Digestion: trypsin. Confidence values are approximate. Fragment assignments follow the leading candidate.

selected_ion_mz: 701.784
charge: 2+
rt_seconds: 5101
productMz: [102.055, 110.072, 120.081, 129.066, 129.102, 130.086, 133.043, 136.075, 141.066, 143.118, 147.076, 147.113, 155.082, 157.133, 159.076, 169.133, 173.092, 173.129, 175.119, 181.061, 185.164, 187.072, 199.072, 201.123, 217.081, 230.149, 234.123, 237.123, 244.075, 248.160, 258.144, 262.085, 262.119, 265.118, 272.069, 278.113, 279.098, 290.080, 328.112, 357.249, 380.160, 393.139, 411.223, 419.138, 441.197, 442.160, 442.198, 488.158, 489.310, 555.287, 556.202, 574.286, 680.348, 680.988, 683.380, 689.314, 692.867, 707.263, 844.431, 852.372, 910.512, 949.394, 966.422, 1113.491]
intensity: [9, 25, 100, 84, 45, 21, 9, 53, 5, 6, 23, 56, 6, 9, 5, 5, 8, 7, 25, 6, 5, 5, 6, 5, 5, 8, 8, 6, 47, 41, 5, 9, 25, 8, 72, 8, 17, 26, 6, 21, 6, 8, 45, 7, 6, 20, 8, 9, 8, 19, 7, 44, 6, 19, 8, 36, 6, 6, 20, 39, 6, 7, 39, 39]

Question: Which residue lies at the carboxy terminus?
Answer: Lysine, symbol K.

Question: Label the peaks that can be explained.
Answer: a1 102.06 | Imm-F 120.08 | y1-H2O 129.10 | y1-NH3 130.09 | Imm-C(cam) 133.04 | Imm-Y 136.08 | y1 147.11 | y2-H2O 230.15 | int(FN-CO) 234.12 | int(YT-CO) 237.12 | y2 248.16 | a2 262.09 | int(FN) 262.12 | int(YT) 265.12 | b2-H2O 272.07 | int(NY) 278.11 | int(YD) 279.10 | b2 290.08 | int(NYD) 393.14 | y3 411.22 | b3-H2O 419.14 | int(YDY) 442.16 | int(NYDY) 556.20 | y4 574.29 | y5 689.31 | y6 852.37 | y7-NH3 949.39 | y7 966.42 | y8 1113.49

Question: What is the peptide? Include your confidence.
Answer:
1. EC[+57.0215]FNYDYYTK, 0.99

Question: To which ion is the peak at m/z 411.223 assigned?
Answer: The peak at m/z 411.223 is y3: the last 3 residues (YTK), charge 1+.

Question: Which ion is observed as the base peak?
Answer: m/z 120.081 = Imm-F; the immonium ion of phenylalanine.

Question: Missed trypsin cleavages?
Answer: No missed cleavages.

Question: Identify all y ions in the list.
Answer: y1, y2, y3, y4, y5, y6, y7 and y8.